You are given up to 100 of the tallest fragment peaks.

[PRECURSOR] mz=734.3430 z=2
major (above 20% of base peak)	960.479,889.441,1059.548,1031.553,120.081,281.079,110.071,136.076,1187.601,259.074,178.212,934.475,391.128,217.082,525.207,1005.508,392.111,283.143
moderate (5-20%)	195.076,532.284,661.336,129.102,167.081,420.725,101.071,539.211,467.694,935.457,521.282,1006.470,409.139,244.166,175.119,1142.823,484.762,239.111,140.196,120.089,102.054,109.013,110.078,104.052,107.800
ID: RFLDELDAVQM(+15.99)D
Estimated confidence: 99%
Elemental formula: C62H98N16O23S; Intensity explained: 57%; Cleavages seen: 6 of 11; Precursor neutral mass: 1466.671 Da
Interpreted peaks:
b8 960.48
b7 889.44
b9 1059.55
a9 1031.55
imm F 120.08
y2 281.08
b10 1187.60
y3-H2O 391.13
y2-CH4SO 217.08
y3-NH3 392.11
b4 532.28
b5 661.34
imm Q 101.07
y3 409.14
imm E 102.05
imm M 104.05

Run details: The protein sample was treated with trypsin for digestion. Source instrument: Orbitrap Fusion Lumos.